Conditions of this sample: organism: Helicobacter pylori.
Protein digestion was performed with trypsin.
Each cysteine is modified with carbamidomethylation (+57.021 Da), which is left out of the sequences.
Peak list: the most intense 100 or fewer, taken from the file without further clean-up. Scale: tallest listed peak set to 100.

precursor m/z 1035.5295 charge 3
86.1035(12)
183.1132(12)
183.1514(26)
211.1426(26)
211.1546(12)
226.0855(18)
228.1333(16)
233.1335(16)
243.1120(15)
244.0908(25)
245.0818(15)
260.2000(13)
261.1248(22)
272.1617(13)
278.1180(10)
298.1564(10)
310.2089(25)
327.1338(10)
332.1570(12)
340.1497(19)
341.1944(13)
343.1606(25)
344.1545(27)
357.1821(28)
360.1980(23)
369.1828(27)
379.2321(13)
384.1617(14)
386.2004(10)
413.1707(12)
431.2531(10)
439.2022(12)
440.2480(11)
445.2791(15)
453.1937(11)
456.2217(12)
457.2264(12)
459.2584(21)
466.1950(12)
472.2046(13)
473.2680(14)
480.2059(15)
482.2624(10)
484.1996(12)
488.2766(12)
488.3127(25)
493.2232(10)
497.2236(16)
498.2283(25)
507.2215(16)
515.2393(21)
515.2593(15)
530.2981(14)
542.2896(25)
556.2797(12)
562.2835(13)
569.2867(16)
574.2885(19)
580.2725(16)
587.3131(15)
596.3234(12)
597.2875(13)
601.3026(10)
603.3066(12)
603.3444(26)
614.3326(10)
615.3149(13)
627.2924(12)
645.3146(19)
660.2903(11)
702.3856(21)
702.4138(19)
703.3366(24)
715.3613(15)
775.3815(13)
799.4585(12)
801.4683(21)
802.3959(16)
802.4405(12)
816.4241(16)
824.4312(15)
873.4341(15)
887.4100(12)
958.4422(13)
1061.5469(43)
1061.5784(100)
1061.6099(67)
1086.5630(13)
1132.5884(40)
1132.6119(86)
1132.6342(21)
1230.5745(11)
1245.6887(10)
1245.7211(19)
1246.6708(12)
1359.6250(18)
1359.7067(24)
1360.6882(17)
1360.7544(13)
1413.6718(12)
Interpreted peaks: y2 260.2000, b3 272.1617, internal-NEV 343.1606, internal-LNE 357.1821, b4-NH3 369.1828, b4 386.2004, y4 488.3127, b5-NH3 498.2283, internal-YNQT 507.2215, b5 515.2393, internal-PYVVD 574.2885, b6-NH3 597.2875, y5 603.3444, y6 702.4138, internal-PYVVDE 703.3366, y7 801.4683, y9 1061.5784, b10 1086.5630, y20-NH3^2 1132.5884, y10 1132.6342, y11 1245.7211
Best candidate: SALNEVPIVYNQTSTQNIAPYVVDEVLK
Est. probability: 0.90
Modified residues: none
Chemical formula: C139H222N34O46
Precursor error: -13.2 ppm
Intensity explained: 28%
Backbone bonds with an ion: 12 of 27
Neutral mass: 3103.567 Da